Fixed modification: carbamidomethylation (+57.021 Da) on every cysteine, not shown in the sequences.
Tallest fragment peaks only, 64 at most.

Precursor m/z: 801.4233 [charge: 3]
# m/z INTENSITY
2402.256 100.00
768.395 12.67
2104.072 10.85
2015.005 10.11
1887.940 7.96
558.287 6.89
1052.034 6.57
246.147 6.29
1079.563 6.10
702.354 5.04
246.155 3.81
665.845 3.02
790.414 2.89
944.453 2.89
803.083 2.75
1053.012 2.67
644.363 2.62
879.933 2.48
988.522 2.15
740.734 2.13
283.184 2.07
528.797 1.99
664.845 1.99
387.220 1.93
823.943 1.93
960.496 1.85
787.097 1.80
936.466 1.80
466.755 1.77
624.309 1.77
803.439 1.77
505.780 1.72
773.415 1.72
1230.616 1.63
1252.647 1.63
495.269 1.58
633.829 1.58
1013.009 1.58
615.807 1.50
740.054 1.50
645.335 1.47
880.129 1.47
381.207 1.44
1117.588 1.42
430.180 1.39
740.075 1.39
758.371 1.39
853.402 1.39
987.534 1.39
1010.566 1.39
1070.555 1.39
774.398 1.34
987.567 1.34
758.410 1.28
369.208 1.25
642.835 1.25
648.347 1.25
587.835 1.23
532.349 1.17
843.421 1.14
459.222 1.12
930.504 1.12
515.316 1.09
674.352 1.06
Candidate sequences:
1. VSISKENTTIVDGAGQKAEIDAR - firm, 99%
Modified residues: none | Chemical formula: C100H172N30O38 | Matched intensity: 59% | Cleavages seen: 13 of 22 | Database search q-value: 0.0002 | Source protein: Chaperonin GroEL (groEL, P0CB35) | Position in protein: 323-345 | Precursor neutral mass: 2401.248 Da | Residues the ladder does not order: S2-I3, I10-V11, G13-A14, Q16-K17, A18-D21, A22-R23
Explained peaks: 246.155: y2, 674.352: y6, 930.504: y8, 987.534: y9, 558.287: y11++, 1230.616: y12, 615.807: y12++, 1887.940: y18, 1052.034: y20++, 768.395: y22+++, 387.220: b4, 515.316: b5, 644.363: b6, 758.410: b7, 960.496: b9, 369.208: b4-H2O, 1013.009: b20-NH3++, 1070.555: b21-NH3++, 2402.256: prec

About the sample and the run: Source species: Brucella abortus. The sample: material: cell lysate; extract: Strep-tag affinity pull-down of MpcA (MagStrep XT beads). Digestion enzyme: trypsin. Instrument = timsTOF Pro.